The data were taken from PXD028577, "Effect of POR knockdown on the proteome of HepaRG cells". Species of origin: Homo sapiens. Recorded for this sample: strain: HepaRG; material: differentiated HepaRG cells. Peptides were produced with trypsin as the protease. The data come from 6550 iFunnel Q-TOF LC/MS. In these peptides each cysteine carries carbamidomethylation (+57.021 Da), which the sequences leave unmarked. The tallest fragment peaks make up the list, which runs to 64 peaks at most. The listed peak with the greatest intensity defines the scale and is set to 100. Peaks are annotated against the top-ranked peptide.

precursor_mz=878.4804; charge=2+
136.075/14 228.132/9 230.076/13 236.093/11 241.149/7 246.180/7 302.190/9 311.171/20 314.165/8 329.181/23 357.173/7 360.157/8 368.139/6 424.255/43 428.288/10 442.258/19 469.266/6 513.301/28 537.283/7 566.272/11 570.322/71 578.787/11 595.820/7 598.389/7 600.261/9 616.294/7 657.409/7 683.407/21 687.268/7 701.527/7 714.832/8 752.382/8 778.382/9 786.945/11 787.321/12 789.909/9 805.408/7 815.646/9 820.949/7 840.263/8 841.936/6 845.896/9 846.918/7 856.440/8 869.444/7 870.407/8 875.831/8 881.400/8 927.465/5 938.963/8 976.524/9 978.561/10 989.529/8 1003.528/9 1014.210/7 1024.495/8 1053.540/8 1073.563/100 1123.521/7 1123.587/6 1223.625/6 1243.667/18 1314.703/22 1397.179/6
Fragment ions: 246.180 = y2, 1073.563 = y9, 537.283 = y9²⁺, 1243.667 = y11, 1314.703 = y12, 228.132 = b2, 329.181 = b3, 513.301 = b5, 570.322 = b6, 683.407 = b7, 311.171 = b3-H2O, 424.255 = b4-H2O
Call: [+43.0058]-AITIAGIPQSIIECVK
Reliability: very likely, 90%
Modifications: carbamylation on the N-terminus | Chemical formula: C77H134N20O24S | Monoisotopic mass: 1754.9601 Da | Precursor error: -7.9 ppm | Cleavages seen: 7 of 15 | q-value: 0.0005 | Protein: Poly(rC)-binding protein 2 (PCBP2, Q15366) | Neutral mass: 1754.946 Da